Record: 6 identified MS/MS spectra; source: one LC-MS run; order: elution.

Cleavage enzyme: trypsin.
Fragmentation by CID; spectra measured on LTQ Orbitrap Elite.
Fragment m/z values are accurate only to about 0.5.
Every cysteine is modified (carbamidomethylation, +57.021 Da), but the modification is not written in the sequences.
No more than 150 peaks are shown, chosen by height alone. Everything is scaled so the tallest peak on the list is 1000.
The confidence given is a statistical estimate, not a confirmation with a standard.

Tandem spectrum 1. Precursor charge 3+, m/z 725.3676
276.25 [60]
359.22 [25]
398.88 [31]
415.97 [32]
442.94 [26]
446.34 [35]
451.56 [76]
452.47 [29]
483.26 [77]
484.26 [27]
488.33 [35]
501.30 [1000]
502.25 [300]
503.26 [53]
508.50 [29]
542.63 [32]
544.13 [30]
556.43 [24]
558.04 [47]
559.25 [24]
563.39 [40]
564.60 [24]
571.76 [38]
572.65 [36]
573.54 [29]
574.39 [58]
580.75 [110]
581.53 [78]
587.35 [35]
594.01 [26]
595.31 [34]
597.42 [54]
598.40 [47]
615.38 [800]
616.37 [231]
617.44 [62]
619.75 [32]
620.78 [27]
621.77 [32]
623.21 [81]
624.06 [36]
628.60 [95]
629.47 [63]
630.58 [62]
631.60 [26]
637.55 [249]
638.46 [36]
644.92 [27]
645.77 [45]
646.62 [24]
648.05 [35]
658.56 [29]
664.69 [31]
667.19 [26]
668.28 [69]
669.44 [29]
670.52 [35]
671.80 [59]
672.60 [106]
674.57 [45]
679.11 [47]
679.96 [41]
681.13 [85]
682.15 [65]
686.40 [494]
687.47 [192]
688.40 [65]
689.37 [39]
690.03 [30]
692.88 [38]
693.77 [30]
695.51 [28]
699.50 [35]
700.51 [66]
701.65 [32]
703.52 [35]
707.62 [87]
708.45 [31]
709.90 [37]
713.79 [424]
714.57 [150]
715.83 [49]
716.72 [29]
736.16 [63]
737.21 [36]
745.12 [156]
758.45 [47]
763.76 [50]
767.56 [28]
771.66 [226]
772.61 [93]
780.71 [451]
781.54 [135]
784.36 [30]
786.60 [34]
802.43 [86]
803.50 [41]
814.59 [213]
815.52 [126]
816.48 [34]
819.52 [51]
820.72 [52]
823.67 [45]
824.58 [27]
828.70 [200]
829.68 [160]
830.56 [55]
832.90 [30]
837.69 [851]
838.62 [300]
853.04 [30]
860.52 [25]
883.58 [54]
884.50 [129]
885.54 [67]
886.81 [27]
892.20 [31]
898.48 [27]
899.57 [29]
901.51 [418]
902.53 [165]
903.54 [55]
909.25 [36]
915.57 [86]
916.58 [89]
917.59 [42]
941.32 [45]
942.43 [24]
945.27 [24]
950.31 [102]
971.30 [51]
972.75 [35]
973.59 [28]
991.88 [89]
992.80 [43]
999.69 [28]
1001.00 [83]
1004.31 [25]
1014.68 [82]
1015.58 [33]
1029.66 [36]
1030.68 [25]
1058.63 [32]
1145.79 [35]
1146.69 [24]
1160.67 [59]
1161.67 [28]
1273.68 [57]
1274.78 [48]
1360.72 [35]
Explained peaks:
* 276.25 = y2
* 501.30 = y4
* 502.25 = y4 isotope
* 574.39 = b6
* 580.75 = b11^2+
* 615.38 = y5
* 616.37 = y5 isotope
* 628.60 = b12-H2O^2+
* 637.55 = b12^2+
* 681.13 = b13^2+
* 686.40 = y6
* 687.47 = y6 isotope
* 745.12 = b14^2+
* 771.66 = b15-H2O^2+
* 780.71 = b15^2+
* 802.43 = b8
* 803.50 = b8 isotope
* 814.59 = y7
* 815.52 = y7 isotope
* 828.70 = b16-H2O^2+
* 837.69 = b16^2+
* 884.50 = y8-NH3
* 885.54 = y8-NH3 isotope
* 901.51 = y8
* 902.53 = y8 isotope
* 915.57 = b9
* 950.31 = b18^2+
* 1014.68 = y9
* 1015.58 = y9 isotope
* 1029.66 = b10
* 1030.68 = b10 isotope
* 1160.67 = b11
* 1161.67 = b11 isotope
* 1273.68 = b12
* 1274.78 = b12 isotope
* 1360.72 = b13
Assignment: SKAASEEVINMLSQANPQTR (0.99)

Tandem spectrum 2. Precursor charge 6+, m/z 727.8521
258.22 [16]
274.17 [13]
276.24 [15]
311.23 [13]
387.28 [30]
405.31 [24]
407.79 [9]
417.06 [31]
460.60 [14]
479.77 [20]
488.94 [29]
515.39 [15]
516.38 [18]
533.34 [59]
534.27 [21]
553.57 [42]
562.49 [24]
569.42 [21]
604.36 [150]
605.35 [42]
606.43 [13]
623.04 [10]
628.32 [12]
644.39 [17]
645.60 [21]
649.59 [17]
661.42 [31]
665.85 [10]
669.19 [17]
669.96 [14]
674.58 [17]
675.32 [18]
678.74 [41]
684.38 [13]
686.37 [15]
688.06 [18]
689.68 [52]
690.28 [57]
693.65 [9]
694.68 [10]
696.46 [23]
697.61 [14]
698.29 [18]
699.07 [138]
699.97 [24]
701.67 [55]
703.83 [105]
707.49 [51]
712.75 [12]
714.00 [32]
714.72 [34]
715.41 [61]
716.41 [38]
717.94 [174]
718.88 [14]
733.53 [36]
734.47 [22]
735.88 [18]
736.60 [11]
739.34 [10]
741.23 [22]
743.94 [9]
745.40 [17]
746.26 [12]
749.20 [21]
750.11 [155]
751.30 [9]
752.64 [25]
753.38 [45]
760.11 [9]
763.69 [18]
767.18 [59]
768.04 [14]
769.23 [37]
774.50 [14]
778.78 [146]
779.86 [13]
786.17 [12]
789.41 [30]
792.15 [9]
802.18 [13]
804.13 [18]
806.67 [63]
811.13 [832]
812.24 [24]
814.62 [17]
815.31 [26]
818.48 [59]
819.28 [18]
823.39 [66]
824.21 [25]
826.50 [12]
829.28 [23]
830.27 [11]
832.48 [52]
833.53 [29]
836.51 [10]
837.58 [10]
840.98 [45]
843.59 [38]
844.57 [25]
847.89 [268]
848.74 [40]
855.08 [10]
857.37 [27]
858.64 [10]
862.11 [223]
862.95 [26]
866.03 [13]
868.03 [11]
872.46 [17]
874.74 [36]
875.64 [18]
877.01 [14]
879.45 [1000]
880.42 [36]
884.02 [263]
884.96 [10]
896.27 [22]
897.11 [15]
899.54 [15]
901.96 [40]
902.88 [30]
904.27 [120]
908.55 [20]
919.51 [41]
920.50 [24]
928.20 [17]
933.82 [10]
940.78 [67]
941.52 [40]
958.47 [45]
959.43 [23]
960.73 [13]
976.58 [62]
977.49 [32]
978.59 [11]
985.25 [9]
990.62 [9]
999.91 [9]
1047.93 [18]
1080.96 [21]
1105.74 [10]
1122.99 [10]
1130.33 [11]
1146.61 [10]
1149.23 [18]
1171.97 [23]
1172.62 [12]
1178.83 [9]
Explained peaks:
* 387.28 = y3-H2O
* 405.31 = y3
* 533.34 = y4
* 534.27 = y4 isotope
* 604.36 = y5
* 605.35 = y5 isotope
* 715.41 = y6-H2O
* 832.48 = y7
* 833.53 = y7 isotope
* 919.51 = y8
* 920.50 = y8 isotope
* 958.47 = y9-H2O
* 959.43 = y9-H2O isotope
* 976.58 = y9
* 977.49 = y9 isotope
Assignment: EDNREFGGKPEDEQLHVLPLYKVSDVDEFGSVEAQEEK (0.98)

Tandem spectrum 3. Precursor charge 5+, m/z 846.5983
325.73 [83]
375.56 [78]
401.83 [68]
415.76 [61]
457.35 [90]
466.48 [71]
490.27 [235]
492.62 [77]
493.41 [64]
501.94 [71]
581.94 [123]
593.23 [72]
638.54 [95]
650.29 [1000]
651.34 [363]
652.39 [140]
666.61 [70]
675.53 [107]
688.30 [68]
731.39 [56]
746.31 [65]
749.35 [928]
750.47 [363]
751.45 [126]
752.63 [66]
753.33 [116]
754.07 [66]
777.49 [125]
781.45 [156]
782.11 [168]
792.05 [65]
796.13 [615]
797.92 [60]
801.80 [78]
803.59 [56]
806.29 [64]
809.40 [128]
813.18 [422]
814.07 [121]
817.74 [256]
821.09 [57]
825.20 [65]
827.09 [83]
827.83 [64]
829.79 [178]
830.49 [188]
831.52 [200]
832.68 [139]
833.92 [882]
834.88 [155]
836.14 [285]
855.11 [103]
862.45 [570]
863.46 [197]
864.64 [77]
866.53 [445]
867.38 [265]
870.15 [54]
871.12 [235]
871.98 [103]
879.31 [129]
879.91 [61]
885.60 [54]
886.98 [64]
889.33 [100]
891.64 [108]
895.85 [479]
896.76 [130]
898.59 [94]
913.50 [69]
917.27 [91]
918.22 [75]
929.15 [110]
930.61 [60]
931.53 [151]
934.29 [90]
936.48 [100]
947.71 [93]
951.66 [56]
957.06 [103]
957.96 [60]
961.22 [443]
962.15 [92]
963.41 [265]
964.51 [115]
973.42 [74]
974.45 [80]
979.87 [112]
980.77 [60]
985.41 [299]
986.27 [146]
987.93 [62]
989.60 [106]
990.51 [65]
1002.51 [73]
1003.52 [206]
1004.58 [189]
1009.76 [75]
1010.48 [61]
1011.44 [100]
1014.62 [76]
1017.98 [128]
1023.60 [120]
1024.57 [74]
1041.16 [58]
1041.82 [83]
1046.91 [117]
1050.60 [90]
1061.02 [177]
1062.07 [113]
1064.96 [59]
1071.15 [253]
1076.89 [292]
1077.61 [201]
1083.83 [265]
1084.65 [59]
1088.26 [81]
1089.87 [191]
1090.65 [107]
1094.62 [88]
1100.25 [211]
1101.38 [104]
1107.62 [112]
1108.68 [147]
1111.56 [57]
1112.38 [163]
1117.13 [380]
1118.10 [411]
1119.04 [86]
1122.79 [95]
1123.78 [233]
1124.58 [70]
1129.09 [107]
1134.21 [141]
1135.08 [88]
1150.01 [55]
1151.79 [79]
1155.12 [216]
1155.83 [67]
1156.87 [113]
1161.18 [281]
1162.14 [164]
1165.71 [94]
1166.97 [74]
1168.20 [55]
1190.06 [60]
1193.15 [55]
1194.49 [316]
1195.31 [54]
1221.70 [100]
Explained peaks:
* 490.27 = y4
* 581.94 = b11^2+
* 650.29 = y5
* 651.34 = y5 isotope
* 749.35 = y6
* 750.47 = y6 isotope
* 862.45 = y7
* 863.46 = y7 isotope
* 866.53 = y15^2+
* 931.53 = b9
* 963.41 = y8
* 964.51 = y8 isotope
* 985.41 = b10-NH3 or y25^3+
* 1002.51 = b10
* 1050.60 = y9
* 1107.62 = y10
* 1193.15 = b21^2+
* 1221.70 = y11
Assignment: EGRPFSGVTACLDFCAHAHRDLHNMQNGSTLVCTLTR (0.99)

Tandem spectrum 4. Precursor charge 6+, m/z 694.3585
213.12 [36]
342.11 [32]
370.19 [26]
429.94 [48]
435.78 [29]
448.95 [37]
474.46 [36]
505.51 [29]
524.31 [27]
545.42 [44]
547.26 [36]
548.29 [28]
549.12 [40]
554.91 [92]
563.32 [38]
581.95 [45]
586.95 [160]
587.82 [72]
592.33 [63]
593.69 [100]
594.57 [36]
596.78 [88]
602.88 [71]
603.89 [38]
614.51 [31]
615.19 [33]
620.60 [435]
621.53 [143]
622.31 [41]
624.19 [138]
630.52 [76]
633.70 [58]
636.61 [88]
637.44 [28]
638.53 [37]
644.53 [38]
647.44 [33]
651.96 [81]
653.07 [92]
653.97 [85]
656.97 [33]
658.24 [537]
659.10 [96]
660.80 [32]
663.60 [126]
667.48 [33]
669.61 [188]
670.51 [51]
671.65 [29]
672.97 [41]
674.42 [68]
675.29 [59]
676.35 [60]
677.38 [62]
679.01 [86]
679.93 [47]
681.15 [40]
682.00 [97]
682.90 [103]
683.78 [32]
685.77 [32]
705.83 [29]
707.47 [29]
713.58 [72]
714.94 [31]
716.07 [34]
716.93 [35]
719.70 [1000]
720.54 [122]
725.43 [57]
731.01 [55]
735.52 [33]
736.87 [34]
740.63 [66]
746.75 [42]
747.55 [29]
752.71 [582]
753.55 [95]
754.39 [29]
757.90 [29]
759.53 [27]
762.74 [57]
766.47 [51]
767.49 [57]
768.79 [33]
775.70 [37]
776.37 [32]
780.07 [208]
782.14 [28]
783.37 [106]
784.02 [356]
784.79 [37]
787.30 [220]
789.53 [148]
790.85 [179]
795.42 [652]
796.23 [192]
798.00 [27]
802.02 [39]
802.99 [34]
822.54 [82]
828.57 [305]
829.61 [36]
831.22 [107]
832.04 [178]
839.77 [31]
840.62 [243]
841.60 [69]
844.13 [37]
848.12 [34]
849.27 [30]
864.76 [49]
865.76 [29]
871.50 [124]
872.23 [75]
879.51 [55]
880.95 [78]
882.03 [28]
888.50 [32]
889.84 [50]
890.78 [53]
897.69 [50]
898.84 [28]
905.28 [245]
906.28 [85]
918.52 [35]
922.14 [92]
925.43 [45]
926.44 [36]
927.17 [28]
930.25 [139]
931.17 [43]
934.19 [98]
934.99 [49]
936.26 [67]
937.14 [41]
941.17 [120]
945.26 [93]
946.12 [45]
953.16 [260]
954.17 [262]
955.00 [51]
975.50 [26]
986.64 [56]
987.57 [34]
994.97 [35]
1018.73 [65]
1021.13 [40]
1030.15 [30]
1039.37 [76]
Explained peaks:
* 213.12 = b2
* 682.00 = b13^2+
* 719.70 = y19^3+
* 752.71 = y20^3+
* 780.07 = y13^2+
* 789.53 = b7
* 795.42 = y21^3+
* 828.57 = y22^3+
* 840.62 = b16^2+
* 930.25 = y16^2+
* 954.17 = b18^2+
* 975.50 = b9
Assignment: IVSEFGRDANDTGSTEVQVALLTAQINHLQGHFAEHKK (0.99)

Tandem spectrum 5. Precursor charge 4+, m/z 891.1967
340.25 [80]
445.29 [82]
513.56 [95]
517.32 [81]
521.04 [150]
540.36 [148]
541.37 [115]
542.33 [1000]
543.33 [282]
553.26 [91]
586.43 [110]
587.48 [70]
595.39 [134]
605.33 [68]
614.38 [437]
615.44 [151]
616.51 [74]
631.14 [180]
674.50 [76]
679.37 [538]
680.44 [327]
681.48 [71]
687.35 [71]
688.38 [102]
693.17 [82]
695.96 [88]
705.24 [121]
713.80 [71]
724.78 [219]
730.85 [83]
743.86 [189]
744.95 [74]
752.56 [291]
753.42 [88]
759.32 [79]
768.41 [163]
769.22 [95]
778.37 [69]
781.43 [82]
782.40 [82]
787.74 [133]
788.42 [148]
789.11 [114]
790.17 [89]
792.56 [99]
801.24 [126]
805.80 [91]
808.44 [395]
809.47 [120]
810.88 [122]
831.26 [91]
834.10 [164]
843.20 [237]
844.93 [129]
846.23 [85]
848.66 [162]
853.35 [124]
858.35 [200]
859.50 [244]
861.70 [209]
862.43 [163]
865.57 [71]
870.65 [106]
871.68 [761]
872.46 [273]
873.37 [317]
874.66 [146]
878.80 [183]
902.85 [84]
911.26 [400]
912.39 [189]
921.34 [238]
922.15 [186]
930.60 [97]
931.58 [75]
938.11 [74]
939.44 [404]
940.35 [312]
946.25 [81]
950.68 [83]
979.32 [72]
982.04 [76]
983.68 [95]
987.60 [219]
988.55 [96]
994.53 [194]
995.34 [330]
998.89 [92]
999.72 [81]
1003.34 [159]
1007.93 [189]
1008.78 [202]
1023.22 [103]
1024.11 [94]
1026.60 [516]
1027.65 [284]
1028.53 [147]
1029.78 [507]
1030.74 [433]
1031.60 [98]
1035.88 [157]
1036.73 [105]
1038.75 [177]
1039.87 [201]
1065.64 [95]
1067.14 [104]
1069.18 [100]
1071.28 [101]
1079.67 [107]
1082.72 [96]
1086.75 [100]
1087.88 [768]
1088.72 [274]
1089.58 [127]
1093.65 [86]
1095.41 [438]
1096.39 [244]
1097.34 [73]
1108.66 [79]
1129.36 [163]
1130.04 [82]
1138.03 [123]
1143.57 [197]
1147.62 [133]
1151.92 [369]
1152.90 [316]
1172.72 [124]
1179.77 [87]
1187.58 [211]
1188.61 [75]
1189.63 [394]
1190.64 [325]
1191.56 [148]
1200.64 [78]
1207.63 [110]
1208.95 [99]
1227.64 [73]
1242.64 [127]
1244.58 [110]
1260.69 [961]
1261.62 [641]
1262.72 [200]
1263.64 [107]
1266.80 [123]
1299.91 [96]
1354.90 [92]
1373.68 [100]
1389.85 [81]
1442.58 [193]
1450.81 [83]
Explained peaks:
* 445.29 = y5
* 542.33 = y6
* 543.33 = y6 isotope
* 614.38 = b6
* 615.44 = b6 isotope
* 679.37 = y7
* 752.56 = b13^2+
* 808.44 = y8
* 809.47 = y8 isotope
* 843.20 = y16^2+
* 871.68 = y17^2+
* 911.26 = b16^2+
* 939.44 = y9 or b17^2+
* 987.60 = b9
* 988.55 = b9 isotope
* 994.53 = y19^2+
* 1026.60 = y10
* 1027.65 = y10 isotope
* 1029.78 = b19-H2O^2+ or y20^2+
* 1038.75 = b19^2+
* 1087.88 = y21^2+
* 1095.41 = b20^2+
* 1147.62 = b10
* 1151.92 = y22^2+ or b21^2+
* 1189.63 = y11
* 1190.64 = y11 isotope
* 1242.64 = b11-H2O or y12-H2O
* 1260.69 = b11 or y12
* 1373.68 = y13
Assignment: RAVEGTPFECLKDAFVGPTLIAYSMEHPGAAAR (0.99)

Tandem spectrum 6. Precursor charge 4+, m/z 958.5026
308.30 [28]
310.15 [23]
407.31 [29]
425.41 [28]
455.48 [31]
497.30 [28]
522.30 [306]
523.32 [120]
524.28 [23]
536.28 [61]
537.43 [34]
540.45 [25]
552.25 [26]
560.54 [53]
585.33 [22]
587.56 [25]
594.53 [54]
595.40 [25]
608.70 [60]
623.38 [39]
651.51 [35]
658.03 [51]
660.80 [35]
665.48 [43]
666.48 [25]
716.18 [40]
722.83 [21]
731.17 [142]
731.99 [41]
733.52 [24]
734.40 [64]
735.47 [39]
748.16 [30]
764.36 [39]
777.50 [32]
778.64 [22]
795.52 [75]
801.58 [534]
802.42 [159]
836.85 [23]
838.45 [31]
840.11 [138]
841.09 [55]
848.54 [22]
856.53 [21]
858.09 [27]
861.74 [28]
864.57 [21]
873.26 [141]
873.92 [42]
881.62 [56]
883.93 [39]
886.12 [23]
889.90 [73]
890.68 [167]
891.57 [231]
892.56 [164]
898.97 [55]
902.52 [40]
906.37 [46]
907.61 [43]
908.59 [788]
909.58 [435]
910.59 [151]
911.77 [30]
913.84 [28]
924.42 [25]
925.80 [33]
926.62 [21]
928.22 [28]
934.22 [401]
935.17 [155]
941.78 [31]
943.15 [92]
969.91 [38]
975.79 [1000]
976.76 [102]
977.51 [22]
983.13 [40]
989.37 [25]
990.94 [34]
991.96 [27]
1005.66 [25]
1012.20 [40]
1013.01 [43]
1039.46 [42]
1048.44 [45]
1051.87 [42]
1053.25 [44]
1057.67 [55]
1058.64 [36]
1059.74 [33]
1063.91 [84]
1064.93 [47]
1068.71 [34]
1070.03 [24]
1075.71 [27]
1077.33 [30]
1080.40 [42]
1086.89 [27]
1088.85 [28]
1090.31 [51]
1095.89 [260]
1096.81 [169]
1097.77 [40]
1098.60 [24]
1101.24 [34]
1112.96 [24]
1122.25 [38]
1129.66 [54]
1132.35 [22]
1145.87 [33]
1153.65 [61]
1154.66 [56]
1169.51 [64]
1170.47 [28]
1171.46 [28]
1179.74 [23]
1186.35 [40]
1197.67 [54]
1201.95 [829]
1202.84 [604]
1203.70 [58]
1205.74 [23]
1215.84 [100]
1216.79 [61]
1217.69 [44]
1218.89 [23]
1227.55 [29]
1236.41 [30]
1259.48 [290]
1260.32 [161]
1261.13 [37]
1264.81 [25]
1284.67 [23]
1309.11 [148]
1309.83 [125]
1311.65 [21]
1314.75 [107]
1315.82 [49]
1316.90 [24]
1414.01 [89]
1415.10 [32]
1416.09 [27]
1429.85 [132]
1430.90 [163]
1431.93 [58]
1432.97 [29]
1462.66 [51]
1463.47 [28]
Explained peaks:
* 795.52 = b9
* 801.58 = y21^3+
* 840.11 = y22^3+
* 891.57 = b10-NH3
* 892.56 = b10-NH3 isotope
* 908.59 = b10
* 909.58 = b10 isotope
* 934.22 = y16^2+
* 943.15 = y25^3+
* 1005.66 = b11
* 1095.89 = y19^2+
* 1201.95 = y21^2+
* 1215.84 = b13
* 1216.79 = b13 isotope
* 1259.48 = y22^2+
* 1309.11 = y23^2+
* 1314.75 = b14
* 1315.82 = b14 isotope
* 1414.01 = y25^2+
* 1429.85 = b15
Assignment: LIAGPAANSLPPIVDPDPLIPCDLM[Oxidation]DGRDAFLTLAR (0.90)